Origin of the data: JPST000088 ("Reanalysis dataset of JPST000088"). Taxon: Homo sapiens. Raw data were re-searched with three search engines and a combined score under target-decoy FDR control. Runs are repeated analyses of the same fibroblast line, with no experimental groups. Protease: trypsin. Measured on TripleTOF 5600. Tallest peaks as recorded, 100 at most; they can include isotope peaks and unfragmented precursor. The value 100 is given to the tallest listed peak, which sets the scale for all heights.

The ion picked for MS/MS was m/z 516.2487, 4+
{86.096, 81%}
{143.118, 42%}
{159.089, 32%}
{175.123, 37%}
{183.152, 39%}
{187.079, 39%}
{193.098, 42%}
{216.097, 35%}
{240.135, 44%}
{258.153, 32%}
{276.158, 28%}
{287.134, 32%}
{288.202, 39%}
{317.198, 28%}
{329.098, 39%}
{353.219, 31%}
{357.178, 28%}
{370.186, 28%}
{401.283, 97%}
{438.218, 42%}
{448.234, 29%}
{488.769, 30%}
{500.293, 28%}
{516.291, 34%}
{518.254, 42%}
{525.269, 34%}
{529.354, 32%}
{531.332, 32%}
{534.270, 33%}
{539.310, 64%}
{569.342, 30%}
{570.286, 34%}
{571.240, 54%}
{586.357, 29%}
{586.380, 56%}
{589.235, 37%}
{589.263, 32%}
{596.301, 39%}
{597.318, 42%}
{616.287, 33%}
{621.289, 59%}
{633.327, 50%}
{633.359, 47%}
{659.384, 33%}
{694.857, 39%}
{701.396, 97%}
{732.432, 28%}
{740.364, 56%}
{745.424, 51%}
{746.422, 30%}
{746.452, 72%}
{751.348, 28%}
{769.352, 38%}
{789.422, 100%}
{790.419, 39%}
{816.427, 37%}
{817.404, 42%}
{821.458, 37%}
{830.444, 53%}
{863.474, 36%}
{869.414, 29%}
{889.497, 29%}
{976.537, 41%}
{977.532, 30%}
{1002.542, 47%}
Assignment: AVEGC(cam)VSASQAATEDGQLLR, 90%
PTMs: carbamidomethylation on C5
Monoisotopic mass: 2060.9797 Da
Error: -6.8 ppm
Bond coverage: 9 of 19
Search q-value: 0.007
From protein: Talin-1 (TLN1, Q9Y490)
Species: Homo sapiens
Neutral mass: 2060.966 Da
Order not fixed by the main ion series: A1-G4, C5-V6, S7-A11, A12-T13, L19-R20
Peak labels: 288.20 (y2), 401.28 (y3), 529.35 (y4), 586.36 (y5), 701.40 (y6), 830.44 (y7), 1002.54 (y9), 357.18 (b4), 616.29 (b6), 569.34 (y5-NH3), 143.12 (a2), 287.13 (int(ASQ)), 86.10 (immonium L/I)